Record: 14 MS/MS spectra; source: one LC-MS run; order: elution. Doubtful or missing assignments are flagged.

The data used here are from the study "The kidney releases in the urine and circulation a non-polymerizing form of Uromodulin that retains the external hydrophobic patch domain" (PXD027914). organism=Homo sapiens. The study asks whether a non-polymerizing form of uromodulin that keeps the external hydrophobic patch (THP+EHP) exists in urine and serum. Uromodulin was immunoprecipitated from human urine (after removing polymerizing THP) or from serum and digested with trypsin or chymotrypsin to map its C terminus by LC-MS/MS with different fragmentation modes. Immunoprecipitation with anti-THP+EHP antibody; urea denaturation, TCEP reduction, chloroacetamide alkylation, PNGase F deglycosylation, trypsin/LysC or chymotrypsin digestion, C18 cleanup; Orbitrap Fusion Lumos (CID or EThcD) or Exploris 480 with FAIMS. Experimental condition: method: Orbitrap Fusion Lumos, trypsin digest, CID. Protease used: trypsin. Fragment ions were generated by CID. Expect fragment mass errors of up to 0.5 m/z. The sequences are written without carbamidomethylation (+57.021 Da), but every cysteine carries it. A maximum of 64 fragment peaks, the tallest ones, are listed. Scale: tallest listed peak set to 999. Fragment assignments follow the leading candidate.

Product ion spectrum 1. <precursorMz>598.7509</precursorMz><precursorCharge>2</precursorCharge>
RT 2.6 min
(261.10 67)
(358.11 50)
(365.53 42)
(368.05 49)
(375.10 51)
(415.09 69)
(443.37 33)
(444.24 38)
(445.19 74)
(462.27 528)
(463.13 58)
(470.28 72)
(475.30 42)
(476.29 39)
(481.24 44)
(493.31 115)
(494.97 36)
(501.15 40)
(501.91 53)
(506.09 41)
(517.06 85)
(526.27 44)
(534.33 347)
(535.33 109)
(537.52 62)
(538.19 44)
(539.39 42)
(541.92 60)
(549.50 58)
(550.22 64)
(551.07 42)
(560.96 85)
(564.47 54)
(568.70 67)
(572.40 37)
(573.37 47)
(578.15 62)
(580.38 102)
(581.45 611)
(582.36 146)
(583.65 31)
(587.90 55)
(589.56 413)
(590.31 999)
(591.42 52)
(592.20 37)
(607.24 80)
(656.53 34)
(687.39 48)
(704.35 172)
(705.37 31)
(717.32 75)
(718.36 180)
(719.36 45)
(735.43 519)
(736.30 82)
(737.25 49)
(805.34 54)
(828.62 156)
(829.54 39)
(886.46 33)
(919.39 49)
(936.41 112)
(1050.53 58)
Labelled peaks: 462.27 [y4]; 590.31 [y5]; 704.35 [y6]; 493.31 [b4]; 607.24 [b5]; 735.43 [b6]; 936.41 [b8]; 1050.53 [b9]; 444.24 [y4-H2O]; 445.19 [y4-NH3]; 573.37 [y5-NH3]; 687.39 [y6-NH3]; 475.30 [b4-H2O]; 717.32 [b6-H2O]; 718.36 [b6-NH3]; 805.34 [b7-NH3]; 589.56 [prec-H2O(2+)]; 463.13 [y4 iso1]; 591.42 [y5 iso1]; 705.37 [y6 iso1]; 719.36 [b6-NH3 iso1]; 736.30 [b6 iso1]
Best hit: YNSQNQSNNQ - 99%
Modifications: none | Calculated mass: 1195.4854 Da | Share of listed intensity explained: 54% | Bonds covered: 5 of 9 | Measured neutral mass: 1195.487 Da | Termini: one end was not made by the enzyme

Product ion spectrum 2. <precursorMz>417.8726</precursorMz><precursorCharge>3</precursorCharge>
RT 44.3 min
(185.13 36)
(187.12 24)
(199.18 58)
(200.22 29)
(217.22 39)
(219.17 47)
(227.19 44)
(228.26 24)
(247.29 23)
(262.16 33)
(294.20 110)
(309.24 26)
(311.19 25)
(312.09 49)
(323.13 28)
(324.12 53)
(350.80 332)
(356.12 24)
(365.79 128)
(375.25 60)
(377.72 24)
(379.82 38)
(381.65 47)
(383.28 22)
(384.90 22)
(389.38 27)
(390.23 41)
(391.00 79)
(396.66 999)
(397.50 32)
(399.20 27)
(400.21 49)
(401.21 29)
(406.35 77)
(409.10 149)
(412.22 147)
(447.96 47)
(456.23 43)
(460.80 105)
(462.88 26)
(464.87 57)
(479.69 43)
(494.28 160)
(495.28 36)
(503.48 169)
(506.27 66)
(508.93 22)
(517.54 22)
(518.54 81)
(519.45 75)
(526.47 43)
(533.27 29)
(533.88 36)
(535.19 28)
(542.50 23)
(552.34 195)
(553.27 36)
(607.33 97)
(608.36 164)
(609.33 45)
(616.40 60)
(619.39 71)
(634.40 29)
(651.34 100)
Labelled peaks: 262.16 [y2]; 350.80 [y6(2+)]; 324.12 [b2]; 552.34 [b4]; 409.10 [a3]; 412.22 [prec-H2O(3+)]; 553.27 [b4 iso1]
Best hit: WHIDPFGHSR - 99%
Modifications: none | Calculated mass: 1250.5945 Da | Share of listed intensity explained: 19% | Bonds covered: 3 of 9 | Measured neutral mass: 1250.596 Da | Termini: one end was not made by the enzyme

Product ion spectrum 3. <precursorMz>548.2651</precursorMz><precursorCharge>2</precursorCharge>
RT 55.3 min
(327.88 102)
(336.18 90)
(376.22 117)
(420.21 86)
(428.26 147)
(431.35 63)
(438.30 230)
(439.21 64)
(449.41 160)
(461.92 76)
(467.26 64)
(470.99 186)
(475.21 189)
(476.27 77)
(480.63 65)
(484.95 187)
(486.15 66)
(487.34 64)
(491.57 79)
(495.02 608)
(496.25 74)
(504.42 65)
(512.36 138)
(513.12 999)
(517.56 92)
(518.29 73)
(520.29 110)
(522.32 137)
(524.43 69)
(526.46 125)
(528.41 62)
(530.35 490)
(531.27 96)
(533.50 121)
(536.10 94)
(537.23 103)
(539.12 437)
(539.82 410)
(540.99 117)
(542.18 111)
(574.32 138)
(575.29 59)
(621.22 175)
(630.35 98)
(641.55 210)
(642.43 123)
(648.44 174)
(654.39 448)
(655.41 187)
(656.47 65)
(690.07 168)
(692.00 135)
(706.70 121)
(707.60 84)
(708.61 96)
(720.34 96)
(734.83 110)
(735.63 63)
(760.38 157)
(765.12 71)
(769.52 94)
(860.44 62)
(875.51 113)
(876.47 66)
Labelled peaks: 376.22 [y3]; 475.21 [y4]; 574.32 [y5]; 760.38 [y6]; 336.18 [b3]; 522.32 [b4]; 621.22 [b5]; 720.34 [b6]; 539.12 [prec-H2O(2+)]; 476.27 [y4 iso1]; 575.29 [y5 iso1]
Best hit: DGYWVVSNR - 98%
Modifications: none | Calculated mass: 1094.5145 Da | Share of listed intensity explained: 17% | Bonds covered: 4 of 8 | Measured neutral mass: 1094.516 Da | Termini: one end was not made by the enzyme

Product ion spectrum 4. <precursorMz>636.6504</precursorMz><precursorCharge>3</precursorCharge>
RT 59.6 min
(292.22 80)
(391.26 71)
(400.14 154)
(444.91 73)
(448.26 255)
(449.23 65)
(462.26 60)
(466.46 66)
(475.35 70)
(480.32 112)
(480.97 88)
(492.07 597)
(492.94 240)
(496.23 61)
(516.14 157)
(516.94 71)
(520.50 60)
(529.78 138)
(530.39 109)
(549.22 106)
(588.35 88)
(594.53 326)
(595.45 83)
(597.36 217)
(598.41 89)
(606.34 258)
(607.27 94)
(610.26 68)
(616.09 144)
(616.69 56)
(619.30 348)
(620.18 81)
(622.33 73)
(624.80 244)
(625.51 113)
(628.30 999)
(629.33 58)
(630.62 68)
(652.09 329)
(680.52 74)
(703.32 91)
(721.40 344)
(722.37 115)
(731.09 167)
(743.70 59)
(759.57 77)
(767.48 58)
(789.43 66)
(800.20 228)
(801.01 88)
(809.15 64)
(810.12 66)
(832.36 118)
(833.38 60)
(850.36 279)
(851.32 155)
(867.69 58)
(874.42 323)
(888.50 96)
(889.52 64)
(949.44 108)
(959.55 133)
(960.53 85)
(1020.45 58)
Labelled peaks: 391.26 [y3]; 448.26 [y4]; 549.22 [y5]; 606.34 [y6]; 721.40 [y7]; 850.36 [y8]; 949.44 [y9]; 475.35 [y9(2+)]; 1020.45 [y10]; 809.15 [y16(2+)]; 292.22 [b2]; 789.43 [b7]; 888.50 [b8]; 444.91 [b8(2+)]; 959.55 [b9]; 480.32 [b9(2+)]; 529.78 [b10(2+)]; 594.53 [b11(2+)]; 652.09 [b12(2+)]; 680.52 [b13(2+)]; 731.09 [b14(2+)]; 759.57 [b15(2+)]; 810.12 [b16(2+)]; 867.69 [b17(2+)]; 832.36 [y8-H2O]; 588.35 [b5-NH3 or y6-H2O]; 703.32 [y7-H2O or y14(2+)]; 449.23 [y4 iso1]; 607.27 [y6 iso1]; 722.37 [y7 iso1]; 851.32 [y8 iso1]; 889.52 [b8 iso1]; 960.53 [b9 iso1]
Best hit: YKPDTLAVAVEN(deam)GTGTDR - 98%
Modifications: deamidation on N12 | Calculated mass: 1906.9272 Da | Share of listed intensity explained: 46% | Bonds covered: 12 of 17 | Measured neutral mass: 1906.929 Da

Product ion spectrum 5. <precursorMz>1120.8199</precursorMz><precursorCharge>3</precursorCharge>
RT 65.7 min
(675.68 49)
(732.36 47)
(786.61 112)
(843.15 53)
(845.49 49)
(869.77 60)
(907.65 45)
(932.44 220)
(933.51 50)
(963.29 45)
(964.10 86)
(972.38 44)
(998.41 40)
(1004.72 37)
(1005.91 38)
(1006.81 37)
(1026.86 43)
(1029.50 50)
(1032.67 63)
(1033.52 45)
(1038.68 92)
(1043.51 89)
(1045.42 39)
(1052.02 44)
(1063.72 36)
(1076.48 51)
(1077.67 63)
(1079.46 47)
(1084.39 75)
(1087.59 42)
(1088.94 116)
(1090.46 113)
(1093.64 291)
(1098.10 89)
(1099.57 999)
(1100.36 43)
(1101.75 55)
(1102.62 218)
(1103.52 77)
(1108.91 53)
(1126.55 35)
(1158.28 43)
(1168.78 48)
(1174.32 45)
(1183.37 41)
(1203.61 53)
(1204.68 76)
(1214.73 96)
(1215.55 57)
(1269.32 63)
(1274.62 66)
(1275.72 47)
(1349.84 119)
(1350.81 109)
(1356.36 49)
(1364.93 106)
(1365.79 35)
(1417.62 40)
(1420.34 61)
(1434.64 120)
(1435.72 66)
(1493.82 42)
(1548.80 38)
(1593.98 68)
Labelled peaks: 732.36 [y6]; 845.49 [y7]; 932.44 [y8]; 1102.62 [y10]; 1203.61 [y11]; 1274.62 [y12]; 1434.64 [y13]; 786.61 [y14(2+)]; 843.15 [y15(2+)]; 907.65 [y16(2+)]; 1204.68 [y21(2+)]; 1364.93 [y23(2+)]; 1493.82 [y25(2+)]; 1090.46 [b8]; 964.10 [b15(2+)]; 1079.46 [b17(2+)]; 1417.62 [y13-NH3]; 933.51 [y8 iso1]; 1103.52 [y10 iso1]; 1275.72 [y12 iso1]; 1435.72 [y13 iso1]
Best hit: M(ox)VQEQ(deam)CCHSQLEELHCATGISLANEQDR - 40%; M(ox)VQ(deam)EQCCHSQLEELHCATGISLANEQDR - 20%; M(ox)VQEQCCHSQLEELHCATGISLANEQDR isolated at M+1 - 15%; M(ox)VQEQCCHSQ(deam)LEELHCATGISLANEQDR - 10%
Measured neutral mass: 3359.438 Da

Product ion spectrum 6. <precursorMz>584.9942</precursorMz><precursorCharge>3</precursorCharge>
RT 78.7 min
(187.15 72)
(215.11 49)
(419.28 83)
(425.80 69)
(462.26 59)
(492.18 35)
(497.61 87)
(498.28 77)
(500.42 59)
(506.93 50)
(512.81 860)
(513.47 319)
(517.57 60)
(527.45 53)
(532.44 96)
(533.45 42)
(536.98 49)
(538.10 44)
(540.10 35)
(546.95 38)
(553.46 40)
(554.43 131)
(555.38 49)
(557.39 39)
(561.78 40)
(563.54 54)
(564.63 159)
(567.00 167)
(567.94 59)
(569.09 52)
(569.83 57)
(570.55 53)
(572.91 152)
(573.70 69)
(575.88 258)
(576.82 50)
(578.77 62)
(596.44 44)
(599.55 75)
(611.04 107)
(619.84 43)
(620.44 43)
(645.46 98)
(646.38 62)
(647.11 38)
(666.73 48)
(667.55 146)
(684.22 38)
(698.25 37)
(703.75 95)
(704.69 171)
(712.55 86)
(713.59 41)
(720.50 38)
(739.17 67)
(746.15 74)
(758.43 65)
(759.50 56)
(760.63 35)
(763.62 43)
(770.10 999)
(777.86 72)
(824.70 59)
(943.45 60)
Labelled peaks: 419.28 [y3]; 532.44 [y4]; 645.46 [y5]; 758.43 [y6]; 739.17 [y13(2+)]; 497.61 [b9(2+)]; 554.43 [b10(2+)]; 611.04 [b11(2+)]; 667.55 [b12(2+)]; 533.45 [y4 iso1]
Best hit: DCVSPHKVAIIIPFR isolated at M+1 - 65%; something else - 35%
Measured neutral mass: 1751.961 Da (M+1 peak)

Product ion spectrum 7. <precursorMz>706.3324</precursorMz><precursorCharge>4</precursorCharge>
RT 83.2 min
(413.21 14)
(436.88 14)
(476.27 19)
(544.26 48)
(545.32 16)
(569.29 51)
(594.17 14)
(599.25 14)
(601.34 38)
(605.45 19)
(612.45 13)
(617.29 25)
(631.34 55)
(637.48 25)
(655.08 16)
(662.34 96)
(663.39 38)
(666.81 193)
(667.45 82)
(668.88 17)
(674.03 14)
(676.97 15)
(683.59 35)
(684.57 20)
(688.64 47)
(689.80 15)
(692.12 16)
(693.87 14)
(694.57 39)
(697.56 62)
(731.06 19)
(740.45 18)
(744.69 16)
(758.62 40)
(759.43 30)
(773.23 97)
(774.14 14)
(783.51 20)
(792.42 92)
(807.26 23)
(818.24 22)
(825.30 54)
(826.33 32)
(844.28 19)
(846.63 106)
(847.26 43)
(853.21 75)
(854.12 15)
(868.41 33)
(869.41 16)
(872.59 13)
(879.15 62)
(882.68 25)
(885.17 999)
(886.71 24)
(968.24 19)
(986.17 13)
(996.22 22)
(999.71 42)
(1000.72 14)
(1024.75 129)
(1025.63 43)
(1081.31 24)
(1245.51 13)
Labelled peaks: 662.34 [y6]; 882.68 [y16(2+)]; 999.71 [y18(2+)]; 666.81 [y18(3+)]; 792.42 [y21(3+)]; 846.63 [y22(3+)]; 885.17 [y23(3+)]; 825.30 [b7]; 1024.75 [b18(2+)]; 807.26 [b7-H2O]; 663.39 [y6 iso1]; 826.33 [b7 iso1]
Best hit: AVN(deam)YTCDPHPDRGTSFDLIGESTIR - 80%; something else - 20%
Measured neutral mass: 2821.300 Da

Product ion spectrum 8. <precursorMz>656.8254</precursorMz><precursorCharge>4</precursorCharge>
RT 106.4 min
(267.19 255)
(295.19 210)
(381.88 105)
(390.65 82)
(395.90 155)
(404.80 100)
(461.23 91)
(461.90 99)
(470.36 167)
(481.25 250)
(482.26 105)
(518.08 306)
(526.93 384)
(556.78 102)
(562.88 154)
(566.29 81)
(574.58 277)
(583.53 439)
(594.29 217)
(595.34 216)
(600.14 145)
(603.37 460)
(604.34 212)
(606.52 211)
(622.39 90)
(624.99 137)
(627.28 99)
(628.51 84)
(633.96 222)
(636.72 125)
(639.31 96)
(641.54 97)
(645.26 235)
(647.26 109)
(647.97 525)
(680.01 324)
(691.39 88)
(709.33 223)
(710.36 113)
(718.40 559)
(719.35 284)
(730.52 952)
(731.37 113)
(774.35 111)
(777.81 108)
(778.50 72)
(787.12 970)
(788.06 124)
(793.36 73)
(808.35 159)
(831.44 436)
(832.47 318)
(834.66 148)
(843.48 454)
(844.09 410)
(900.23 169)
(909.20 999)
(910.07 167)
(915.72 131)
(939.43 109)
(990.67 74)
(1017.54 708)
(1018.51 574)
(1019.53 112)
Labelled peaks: 843.48 [y6]; 622.39 [y10(2+)]; 680.01 [y11(2+)]; 730.52 [y12(2+)]; 787.12 [y13(2+)]; 562.88 [y14(3+)]; 909.20 [y15(2+)]; 606.52 [y15(3+)]; 990.67 [y16(2+)]; 645.26 [b6]; 808.35 [b7]; 404.80 [b7(2+)]; 939.43 [b8]; 470.36 [b8(2+)]; 526.93 [b9(2+)]; 583.53 [b10(2+)]; 633.96 [b11(2+)]; 691.39 [b12(2+)]; 627.28 [b6-H2O]; 624.99 [b11-H2O(2+)]
Best hit: RTN(deam)GNTYMLLTN(deam)ATLDREQWPK - 60%; RTNGN(deam)TYMLLTN(deam)ATLDREQWPK - 10%; RTN(deam)GNTYMLLTNATLDREQ(deam)WPK - 10%; something else - 20%
The peaks do not settle the modification site.
Measured neutral mass: 2623.272 Da

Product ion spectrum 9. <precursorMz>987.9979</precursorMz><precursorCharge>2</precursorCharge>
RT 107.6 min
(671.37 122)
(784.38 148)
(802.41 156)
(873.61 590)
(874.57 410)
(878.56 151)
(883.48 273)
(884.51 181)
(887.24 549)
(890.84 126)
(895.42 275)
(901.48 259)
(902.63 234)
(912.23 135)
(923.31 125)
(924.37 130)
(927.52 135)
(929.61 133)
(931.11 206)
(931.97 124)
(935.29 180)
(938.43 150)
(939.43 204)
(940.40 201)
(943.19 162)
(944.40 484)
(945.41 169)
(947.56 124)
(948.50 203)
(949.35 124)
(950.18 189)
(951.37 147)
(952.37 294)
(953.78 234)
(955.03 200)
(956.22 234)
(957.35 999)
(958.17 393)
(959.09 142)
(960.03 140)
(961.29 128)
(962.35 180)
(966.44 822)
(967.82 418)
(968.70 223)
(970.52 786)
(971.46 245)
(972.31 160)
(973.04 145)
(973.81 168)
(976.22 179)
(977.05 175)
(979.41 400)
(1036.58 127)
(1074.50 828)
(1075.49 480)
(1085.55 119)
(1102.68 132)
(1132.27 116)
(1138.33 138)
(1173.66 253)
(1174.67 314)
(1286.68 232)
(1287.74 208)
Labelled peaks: 873.61 [y7]; 1074.50 [y9]; 1173.66 [y10]; 1286.68 [y11]; 802.41 [b7]; 901.48 [b8]; 671.37 [b6-H2O]; 784.38 [b7-H2O]; 883.48 [b8-H2O]; 1085.55 [b10-NH3]; 970.52 [b9-H2O or y8-NH3]; 874.57 [y7 iso1]; 884.51 [b8-H2O iso1]; 1075.49 [y9 iso1]; 1287.74 [y11 iso1]
Best hit: MLN(deam)ETVLVSNPVQLECK - 75%; something else - 25%
Measured neutral mass: 1973.981 Da

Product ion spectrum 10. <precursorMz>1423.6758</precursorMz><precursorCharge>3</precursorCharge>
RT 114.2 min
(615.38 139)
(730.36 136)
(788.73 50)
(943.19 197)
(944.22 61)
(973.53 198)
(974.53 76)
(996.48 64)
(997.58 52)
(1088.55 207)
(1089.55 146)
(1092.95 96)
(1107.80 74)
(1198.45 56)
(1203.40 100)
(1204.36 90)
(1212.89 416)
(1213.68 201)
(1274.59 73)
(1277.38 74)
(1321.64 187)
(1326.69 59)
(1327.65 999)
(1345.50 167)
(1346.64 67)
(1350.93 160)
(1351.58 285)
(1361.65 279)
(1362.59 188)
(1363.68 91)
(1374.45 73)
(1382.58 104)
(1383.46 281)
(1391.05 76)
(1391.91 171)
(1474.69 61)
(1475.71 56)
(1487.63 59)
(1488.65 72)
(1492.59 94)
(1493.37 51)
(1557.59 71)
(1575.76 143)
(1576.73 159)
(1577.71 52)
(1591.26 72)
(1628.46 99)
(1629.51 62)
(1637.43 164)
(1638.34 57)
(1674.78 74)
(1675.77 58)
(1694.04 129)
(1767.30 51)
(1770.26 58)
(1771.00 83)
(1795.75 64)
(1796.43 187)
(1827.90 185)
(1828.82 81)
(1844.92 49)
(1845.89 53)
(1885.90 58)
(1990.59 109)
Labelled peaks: 615.38 [y6]; 730.36 [y7]; 973.53 [y9]; 1088.55 [y10]; 1274.59 [y12]; 1361.65 [y13]; 1474.69 [y14]; 1575.76 [y15]; 1674.78 [y16]; 943.19 [y18(2+)]; 1212.89 [y23(2+)]; 1277.38 [y24(2+)]; 1391.91 [y26(2+)]; 1492.59 [y28(2+)]; 1637.43 [y30(2+)]; 1694.04 [y31(2+)]; 1767.30 [y32(2+)]; 1795.75 [y33(2+)]; 996.48 [b9]; 1487.63 [b13]; 1844.92 [b16]; 1591.26 [b29(2+)]; 1770.26 [b32(2+)]; 1628.46 [y30-H2O(2+)]; 1327.65 [y25(2+) or y36(3+)]; 1827.90 [b33(2+) or b16-NH3]; 1990.59 [y36(2+) or b37-H2O(2+)]; 974.53 [y9 iso1]; 997.58 [b9 iso1]; 1089.55 [y10 iso1]; 1362.59 [y13 iso1]; 1475.71 [y14 iso1]; 1576.73 [y15 iso1]; 1675.77 [y16 iso1]; 1845.89 [b16 iso1]
Best hit: FAAPYEGFICESDQTKPLSN(deam)QPIVTISADDKDDTANGPR - 35%; FAAPYEGFICESDQTKPLSNQ(deam)PIVTISADDKDDTANGPR - 20%; something else - 45%
The peaks do not settle the modification site.
Measured neutral mass: 4268.006 Da

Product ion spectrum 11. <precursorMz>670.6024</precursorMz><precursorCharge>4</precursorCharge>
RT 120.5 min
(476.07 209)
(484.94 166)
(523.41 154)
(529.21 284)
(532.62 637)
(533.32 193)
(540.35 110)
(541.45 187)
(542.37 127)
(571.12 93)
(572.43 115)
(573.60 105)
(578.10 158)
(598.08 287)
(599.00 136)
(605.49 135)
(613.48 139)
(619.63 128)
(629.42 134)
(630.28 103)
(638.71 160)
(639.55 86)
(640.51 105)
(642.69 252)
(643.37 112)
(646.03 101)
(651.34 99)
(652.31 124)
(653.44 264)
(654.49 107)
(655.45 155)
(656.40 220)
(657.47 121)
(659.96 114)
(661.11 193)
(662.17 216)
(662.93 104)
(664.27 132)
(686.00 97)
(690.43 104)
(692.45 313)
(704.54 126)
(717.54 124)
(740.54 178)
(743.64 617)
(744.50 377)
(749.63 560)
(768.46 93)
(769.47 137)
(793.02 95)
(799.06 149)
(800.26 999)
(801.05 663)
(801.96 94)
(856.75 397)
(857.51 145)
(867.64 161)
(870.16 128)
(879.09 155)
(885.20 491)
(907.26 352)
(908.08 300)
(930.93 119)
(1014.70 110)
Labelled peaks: 651.34 [y5]; 686.00 [y12(2+)]; 743.64 [y13(2+)]; 800.26 [y14(2+)]; 856.75 [y15(2+)]; 907.26 [y16(2+)]; 540.35 [b5]; 653.44 [b6]; 768.46 [b7]; 867.64 [b8]; 484.94 [b9(2+)]; 541.45 [b10(2+)]; 655.45 [b12(2+)]; 654.49 [b6 iso1]
Best hit: RAQALLDVTLLDIN(deam)DHAPAFNQSR - 60%; RAQALLDVTLLDINDHAPAFN(deam)QSR - 25%; RAQALLDVTLLDINDHAPAFNQ(deam)SR - 10%
The peaks do not settle the modification site.
Measured neutral mass: 2678.380 Da

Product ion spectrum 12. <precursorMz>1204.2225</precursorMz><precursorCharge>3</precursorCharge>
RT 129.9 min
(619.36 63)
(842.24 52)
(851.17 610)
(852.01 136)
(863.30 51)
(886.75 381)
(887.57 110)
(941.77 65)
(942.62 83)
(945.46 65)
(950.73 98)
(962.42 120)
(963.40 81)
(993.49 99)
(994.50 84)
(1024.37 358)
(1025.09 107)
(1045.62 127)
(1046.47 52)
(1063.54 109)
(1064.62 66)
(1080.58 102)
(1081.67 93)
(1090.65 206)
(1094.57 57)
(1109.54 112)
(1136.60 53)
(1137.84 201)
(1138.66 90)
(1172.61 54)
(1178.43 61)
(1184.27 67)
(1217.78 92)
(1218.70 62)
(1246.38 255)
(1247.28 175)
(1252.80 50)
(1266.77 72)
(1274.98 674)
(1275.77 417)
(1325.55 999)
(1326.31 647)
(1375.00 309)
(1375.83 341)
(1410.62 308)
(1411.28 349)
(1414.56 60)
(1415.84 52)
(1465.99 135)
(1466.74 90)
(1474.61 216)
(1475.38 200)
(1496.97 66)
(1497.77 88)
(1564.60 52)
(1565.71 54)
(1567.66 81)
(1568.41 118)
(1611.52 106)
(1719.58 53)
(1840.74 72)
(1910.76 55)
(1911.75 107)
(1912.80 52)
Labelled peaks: 619.36 [y5]; 950.73 [y17(2+)]; 1024.37 [y18(2+)]; 1109.54 [y20(2+)]; 1137.84 [y21(2+)]; 1246.38 [y23(2+)]; 1274.98 [y24(2+)]; 1325.55 [y25(2+)]; 1375.00 [y26(2+)]; 1410.62 [y27(2+)]; 1474.61 [y28(2+)]; 1567.66 [y29(2+)]; 1611.52 [y30(2+)]; 1496.97 [b29(2+)]; 1063.54 [y9-H2O]; 1045.62 [y29(3+) or b10-NH3]; 1064.62 [y9-H2O iso1]
Best hit: GFNASWQAVTGGCGGIFQAPSGEIHSPN(deam)YPSPYR - 75%; GFNASWQAVTGGCGGIFQ(deam)APSGEIHSPNYPSPYR - 10%
The peaks do not settle the modification site.
Measured neutral mass: 3609.646 Da

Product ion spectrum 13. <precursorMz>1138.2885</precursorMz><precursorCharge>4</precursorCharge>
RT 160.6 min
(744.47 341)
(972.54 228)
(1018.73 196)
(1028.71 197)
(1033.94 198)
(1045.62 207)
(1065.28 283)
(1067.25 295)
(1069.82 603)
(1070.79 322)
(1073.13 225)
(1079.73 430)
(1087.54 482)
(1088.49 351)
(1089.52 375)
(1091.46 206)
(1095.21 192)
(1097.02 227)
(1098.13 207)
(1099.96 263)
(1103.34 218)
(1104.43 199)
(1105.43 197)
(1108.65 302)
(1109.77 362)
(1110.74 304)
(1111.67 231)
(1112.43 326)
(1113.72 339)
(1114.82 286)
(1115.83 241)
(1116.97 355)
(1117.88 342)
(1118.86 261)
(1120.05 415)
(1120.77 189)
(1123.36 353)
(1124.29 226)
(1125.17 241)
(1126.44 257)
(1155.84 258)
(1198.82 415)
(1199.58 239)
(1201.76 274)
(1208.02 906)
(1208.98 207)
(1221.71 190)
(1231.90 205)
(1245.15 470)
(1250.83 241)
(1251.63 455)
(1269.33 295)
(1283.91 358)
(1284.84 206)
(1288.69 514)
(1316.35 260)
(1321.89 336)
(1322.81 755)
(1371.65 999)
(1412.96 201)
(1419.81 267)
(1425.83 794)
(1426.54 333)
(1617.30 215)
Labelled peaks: 744.47 [y6]; 972.54 [y8]; 1087.54 [y9]; 1079.73 [y18(2+)]; 1198.82 [y20(2+)]; 1283.91 [y22(2+)]; 1412.96 [y24(2+)]; 1033.94 [y26(3+)]; 1155.84 [y29(3+)]; 1250.83 [y32(3+)]; 1288.69 [y33(3+)]; 1221.71 [b10]; 1425.83 [b36(3+) or y36(3+)]; 1088.49 [y9 iso1]
Best hit: NCYFTLEGVHEVFQEEGLHTSIYSFDETKDLDLEDIVR isolated at M+2 - 90%
Modifications: only the fixed ones | Calculated mass: 4547.1115 Da | Share of listed intensity explained: 24% | Bonds covered: 12 of 37 | Measured neutral mass: 4549.125 Da (M+2 peak)

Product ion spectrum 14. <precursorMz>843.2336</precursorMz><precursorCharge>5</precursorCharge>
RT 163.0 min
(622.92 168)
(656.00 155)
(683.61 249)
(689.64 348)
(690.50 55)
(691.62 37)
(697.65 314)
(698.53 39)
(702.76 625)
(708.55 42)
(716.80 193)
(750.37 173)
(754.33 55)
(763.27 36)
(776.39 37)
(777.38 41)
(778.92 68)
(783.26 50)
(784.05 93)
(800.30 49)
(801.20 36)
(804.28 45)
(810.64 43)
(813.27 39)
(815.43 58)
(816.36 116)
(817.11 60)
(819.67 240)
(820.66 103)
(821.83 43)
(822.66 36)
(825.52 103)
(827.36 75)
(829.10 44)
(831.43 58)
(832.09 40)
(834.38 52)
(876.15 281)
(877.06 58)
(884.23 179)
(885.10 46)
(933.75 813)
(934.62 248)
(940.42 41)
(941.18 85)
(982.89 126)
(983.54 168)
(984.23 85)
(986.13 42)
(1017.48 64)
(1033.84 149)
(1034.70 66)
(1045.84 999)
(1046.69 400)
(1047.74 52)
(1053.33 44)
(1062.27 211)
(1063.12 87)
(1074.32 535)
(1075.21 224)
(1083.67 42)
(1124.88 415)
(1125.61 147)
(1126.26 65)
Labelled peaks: 815.43 [y7]; 884.23 [y15(2+)]; 1045.84 [y18(2+)]; 1074.32 [y19(2+)]; 1124.88 [y20(2+)]; 750.37 [y20(3+)]; 784.05 [b15(2+)]; 819.67 [b16(2+)]; 876.15 [b17(2+)]; 933.75 [b18(2+)]; 982.89 [b19(2+)]; 656.00 [b19(3+)]; 1033.84 [b20(2+)]; 689.64 [b20(3+)]; 1062.27 [b21(2+)]; 816.36 [b24(3+)]
Best hit: IWARPSAIAAGHGDYALN(deam)VTGPILNFFAGHYDTPYPLPK - 30%; IWARPSAIAAGHGDYALNVTGPILN(deam)FFAGHYDTPYPLPK - 5%; something else - 65%
The peaks do not settle the modification site.
Measured neutral mass: 4211.132 Da